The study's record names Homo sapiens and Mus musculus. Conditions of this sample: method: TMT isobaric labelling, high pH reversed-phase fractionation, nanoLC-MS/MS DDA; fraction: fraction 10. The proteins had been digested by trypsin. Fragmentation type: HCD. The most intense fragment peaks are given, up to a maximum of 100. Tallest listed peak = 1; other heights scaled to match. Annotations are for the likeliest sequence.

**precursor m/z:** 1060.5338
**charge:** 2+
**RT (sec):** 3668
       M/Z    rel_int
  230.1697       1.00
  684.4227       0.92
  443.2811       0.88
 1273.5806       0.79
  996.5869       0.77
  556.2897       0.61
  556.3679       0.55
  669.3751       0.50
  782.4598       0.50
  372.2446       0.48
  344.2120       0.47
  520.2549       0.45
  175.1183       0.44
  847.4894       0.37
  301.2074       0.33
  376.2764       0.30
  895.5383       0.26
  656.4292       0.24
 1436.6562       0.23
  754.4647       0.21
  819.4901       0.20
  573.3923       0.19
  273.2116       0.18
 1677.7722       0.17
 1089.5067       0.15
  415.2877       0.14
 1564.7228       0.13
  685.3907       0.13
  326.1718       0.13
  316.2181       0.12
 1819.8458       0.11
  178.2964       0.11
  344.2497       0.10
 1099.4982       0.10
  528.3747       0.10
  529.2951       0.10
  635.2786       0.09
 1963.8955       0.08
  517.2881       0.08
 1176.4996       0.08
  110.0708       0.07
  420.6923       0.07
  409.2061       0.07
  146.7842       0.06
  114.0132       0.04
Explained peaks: 230.1697 = tag ion; 684.4227 = b5; 443.2811 = b3; 1273.5806 = y12; 556.3679 = b4; 372.2446 = b2; 520.2549 = y4; 175.1183 = y1; 847.4894 = b6; 301.2074 = b1; 656.4292 = a5; 1436.6562 = y13; 819.4901 = a6; 273.2116 = a1; 1677.7722 = y15; 1089.5067 = y10; 415.2877 = a3; 1564.7228 = y14; 1819.8458 = y17; 344.2497 = a2; 528.3747 = a4; 635.2786 = y5
Sequence: [+229.1629]-AAALQYPSPSAAQDMVDR, 99%
Theoretical neutral mass: 2119.0571 Da | Precursor error: -1.9 ppm | Backbone bonds with an ion: 10 of 17 | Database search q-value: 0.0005 | Source protein: Breast cancer anti-estrogen resistance protein 1 (Bcar1, Q61140) | Observed mass: 2119.053 Da | Order not shown by the fragments: P7-S8, P9-Q13, M15-D17